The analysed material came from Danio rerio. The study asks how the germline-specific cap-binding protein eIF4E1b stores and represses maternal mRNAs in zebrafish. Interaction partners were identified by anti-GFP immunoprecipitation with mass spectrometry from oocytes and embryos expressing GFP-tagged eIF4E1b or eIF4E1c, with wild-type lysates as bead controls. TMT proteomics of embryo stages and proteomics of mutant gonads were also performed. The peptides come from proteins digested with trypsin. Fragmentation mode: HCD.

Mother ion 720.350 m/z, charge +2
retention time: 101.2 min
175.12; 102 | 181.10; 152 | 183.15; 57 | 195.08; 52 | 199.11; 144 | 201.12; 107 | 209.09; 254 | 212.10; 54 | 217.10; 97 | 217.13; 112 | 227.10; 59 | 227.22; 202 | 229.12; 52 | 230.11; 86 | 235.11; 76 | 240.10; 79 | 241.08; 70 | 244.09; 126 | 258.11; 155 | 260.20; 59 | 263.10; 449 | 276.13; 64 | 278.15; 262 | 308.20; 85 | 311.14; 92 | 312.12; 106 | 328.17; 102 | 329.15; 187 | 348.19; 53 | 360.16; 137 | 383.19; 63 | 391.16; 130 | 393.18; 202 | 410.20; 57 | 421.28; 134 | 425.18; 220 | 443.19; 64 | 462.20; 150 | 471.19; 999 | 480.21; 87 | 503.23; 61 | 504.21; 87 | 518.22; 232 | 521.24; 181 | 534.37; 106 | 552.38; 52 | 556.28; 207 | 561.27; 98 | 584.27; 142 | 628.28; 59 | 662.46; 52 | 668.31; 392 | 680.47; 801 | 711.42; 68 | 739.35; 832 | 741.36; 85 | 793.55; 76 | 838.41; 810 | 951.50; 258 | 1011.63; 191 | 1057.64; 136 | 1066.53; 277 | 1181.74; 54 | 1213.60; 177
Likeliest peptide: EPFDIVAFQDMK
Probability: 99%
Elemental formula: C66H98N14O20S
Matched intensity: 58%
Source protein: Si:ch211-197h24.6 (si:ch211-197h24.6, E9QIZ1)
Organism: Danio rerio
Neutral mass: 1438.685 Da
Peak annotations:
ion	m/z
a2	199.11
int. DI-CO	201.12
b2-H2O	209.09
b2	227.10
int. DI	229.12
int. FD-CO	235.11
int. QD	244.09
int. FD	263.10
int. FQ	276.13
y2	278.15
int. PFD	360.16
int. FQD	391.16
y3	393.18
int. AFQD	462.20
b4-H2O	471.19
y4-H2O	503.23
y4-NH3	504.21
y4	521.24
b5-H2O	584.27
y5	668.31
y6	739.35
y7	838.41
y8	951.50
y9	1066.53
y10	1213.60